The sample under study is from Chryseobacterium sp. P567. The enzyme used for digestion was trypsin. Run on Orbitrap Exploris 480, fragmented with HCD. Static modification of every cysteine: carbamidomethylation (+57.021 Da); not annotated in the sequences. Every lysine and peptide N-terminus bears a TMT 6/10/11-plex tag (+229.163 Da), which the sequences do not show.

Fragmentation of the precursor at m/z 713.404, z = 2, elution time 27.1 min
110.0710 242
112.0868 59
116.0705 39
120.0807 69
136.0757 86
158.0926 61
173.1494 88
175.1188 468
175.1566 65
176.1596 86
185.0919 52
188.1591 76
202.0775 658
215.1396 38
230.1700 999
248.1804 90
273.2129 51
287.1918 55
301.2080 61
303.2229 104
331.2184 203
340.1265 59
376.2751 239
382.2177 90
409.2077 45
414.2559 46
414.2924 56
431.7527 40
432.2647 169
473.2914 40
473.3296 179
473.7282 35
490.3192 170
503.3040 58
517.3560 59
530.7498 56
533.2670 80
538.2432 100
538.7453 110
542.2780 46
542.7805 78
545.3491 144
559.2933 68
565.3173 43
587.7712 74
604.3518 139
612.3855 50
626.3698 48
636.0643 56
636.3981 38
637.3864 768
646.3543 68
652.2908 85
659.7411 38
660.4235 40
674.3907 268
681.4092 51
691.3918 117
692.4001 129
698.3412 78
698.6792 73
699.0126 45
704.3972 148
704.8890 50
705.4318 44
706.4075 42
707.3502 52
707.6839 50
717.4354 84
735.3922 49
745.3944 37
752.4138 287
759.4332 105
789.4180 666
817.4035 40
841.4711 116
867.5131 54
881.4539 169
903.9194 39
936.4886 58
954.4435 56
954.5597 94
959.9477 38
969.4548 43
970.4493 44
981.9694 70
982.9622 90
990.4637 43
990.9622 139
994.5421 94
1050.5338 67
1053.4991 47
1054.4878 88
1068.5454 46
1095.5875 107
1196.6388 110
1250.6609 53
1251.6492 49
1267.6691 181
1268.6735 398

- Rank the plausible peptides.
  TTIEN[Deamidated]FNK
Assignment confidence: 99%
Runners-up: none

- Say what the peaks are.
  120.0807: immonium F, 230.1700: intact tag, 303.2229: a1, 331.2184: b1, 376.2751: y1, 414.2559: b2-18, 432.2647: b2, 473.2914: y2-17, 490.3192: y2, 517.3560: a3, 545.3491: b3, 637.3864: y3, 674.3907: b4, 704.3972: parent-18^2+, 704.8890: parent-17^2+, 735.3922: y4-17, 752.4138: y4, 789.4180: b5, 881.4539: y5, 936.4886: b6, 994.5421: y6, 1050.5338: b7, 1095.5875: y7

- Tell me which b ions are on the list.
  b1, b2, b3, b4, b5, b6 and b7.

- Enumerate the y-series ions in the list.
  y1, y2, y3, y4, y5, y6 and y7.